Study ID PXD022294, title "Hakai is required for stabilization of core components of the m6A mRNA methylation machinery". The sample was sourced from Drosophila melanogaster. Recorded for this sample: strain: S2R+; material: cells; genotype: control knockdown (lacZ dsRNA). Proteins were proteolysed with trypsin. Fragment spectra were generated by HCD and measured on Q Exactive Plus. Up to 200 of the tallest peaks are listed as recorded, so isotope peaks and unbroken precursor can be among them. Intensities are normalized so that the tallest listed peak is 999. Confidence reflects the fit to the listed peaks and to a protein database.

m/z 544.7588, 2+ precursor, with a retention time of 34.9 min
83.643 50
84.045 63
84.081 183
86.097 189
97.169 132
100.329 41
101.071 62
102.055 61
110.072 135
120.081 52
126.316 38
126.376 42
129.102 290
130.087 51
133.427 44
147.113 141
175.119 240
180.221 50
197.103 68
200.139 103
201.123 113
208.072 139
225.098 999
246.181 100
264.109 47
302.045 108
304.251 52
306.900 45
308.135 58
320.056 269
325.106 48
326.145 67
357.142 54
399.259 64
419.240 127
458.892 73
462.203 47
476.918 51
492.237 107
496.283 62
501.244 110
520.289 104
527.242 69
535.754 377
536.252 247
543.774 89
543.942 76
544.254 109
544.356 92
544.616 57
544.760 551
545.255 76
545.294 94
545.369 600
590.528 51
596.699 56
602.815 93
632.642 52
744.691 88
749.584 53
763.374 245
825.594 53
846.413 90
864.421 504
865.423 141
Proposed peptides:
1) SHTNETPFR [99%]
Precursor error: -1.5 ppm | Matched intensity: 50% | Measured neutral mass: 1087.503 Da
Labelled peaks:
* 84.045 = imm. E-18
* 102.055 = imm. E
* 110.072 = imm. H
* 120.081 = imm. F
* 175.119 = y1
* 197.103 = a2
* 225.098 = b2
* 308.135 = b3-18
* 326.145 = b3
* 419.240 = y3
* 492.237 = y8-18^2
* 501.244 = y8^2
* 520.289 = y4
* 535.754 = p-18^2
* 536.252 = p-18^2 iso1
* 544.760 = p^2
* 763.374 = y6
* 846.413 = y7-18
* 864.421 = y7
* 865.423 = y7 iso1